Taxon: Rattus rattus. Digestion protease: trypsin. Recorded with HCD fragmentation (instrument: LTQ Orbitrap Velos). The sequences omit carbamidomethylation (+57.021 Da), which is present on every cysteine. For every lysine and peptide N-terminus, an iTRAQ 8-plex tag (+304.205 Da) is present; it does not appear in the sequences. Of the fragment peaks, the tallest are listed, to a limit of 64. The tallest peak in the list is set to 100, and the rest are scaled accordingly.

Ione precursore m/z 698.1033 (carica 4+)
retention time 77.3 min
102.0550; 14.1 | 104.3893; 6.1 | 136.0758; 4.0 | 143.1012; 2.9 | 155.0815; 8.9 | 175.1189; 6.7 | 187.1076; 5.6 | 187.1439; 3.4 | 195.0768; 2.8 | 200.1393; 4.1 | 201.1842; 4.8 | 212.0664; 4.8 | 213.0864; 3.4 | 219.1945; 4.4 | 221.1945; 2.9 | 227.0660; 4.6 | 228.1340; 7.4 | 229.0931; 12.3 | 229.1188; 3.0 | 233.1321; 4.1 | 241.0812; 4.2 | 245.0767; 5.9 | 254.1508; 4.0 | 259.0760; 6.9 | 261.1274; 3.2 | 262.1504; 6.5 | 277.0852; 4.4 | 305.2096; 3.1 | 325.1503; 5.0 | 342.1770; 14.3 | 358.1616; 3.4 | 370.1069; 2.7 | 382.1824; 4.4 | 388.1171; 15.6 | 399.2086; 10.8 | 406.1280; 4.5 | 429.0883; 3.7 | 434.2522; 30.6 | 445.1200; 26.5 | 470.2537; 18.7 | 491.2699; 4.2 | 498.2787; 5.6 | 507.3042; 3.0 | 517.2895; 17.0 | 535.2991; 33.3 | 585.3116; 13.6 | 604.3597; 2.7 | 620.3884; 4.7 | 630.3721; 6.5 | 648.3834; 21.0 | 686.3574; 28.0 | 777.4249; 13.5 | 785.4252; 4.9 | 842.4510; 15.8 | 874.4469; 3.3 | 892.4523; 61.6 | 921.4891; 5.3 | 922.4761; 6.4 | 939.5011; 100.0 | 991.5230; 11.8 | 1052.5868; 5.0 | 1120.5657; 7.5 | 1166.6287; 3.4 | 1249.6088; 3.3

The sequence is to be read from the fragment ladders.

Converting the precursor at m/z 698.1033 (4+) to neutral mass gives 2788.384 Da.

The y-ion series, read from the C-terminus, with a start of 19.018 (water plus a proton):
y1 175.1189: +156.1011 = R
y2 262.1504: +87.0315 = S
y3 399.2086: +137.0582 = H
y4 498.2787: +99.0701 = V
y5 585.3116: +87.0329 = S
y6 686.3574: +101.0458 = T
y7 785.4252: +99.0678 = V
y8 842.4510: +57.0258 = G
y9 939.5011: +97.0501 = P
y10 1052.5868: +113.0857 = L/I
y11 1166.6287: +114.0419 = N
Step from the last y ion to MH+: 1622.76 = an open gap

Series: b; read from: N-terminus; start: a proton (1.007):
b1 434.2522: +433.2449 = E with the terminal +304.21
b2 535.2991: +101.0469 = T
b3 648.3834: +113.0843 = L/I
b4 777.4249: +129.0415 = E
b5 892.4523: +115.0274 = D
b6 991.5230: +99.0707 = V
b7 1120.5657: +129.0427 = E
b8 1249.6088: +129.0431 = E

Between the cleavages of b 1249.6088 and y 1166.6287, by the precursor mass: 374.16 = an open gap

Reading, N- to C-terminus: ETLEDVEE(374.16 Da)NLPGVTSVHSR (unresolved stretches are given as masses). L = Leu or Ile.

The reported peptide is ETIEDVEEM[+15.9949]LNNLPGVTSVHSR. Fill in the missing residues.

M[+15.9949]LN accounts for the 374.16 gap (calc. 374.162).
Its calculated mass is 2788.386 Da, and the precursor gives 2788.384.

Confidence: high, 99%
Explained peaks: 102.06 -> imm. E, 155.08 -> int(PG), 175.12 -> y1, 187.11 -> int(SV), 200.14 -> int(LN-CO), 227.07 -> int(ED-H2O), 228.13 -> int(LN), 229.09 -> int(NN), 229.12 -> int(VE), 233.13 -> int(M[+15.9949]L-CO), 245.08 -> int(ED), 254.15 -> int(PGV), 259.08 -> int(EM[+15.9949]-H2O), 261.13 -> int(M[+15.9949]L), 262.15 -> y2, 277.09 -> int(EM[+15.9949]), 305.21 -> whole tag, 342.18 -> int(LNN), 358.16 -> int(IED), 382.18 -> y3-NH3, 388.12 -> int(EEM[+15.9949]-H2O), 399.21 -> y3, 406.13 -> int(EEM[+15.9949]), 434.25 -> b1, 470.25 -> y9(2+), 498.28 -> y4, 507.30 -> a2, 517.29 -> b2-H2O, 535.30 -> b2, 585.31 -> y5, 620.39 -> a3, 630.37 -> b3-H2O, 648.38 -> b3, 686.36 -> y6, 777.42 -> b4, 785.43 -> y7, 842.45 -> y8, 874.45 -> b5-H2O, 892.45 -> b5, 921.49 -> y9-H2O, 922.48 -> y9-NH3, 939.50 -> y9, 991.52 -> b6, 1052.59 -> y10, 1120.57 -> b7, 1166.63 -> y11, 1249.61 -> b8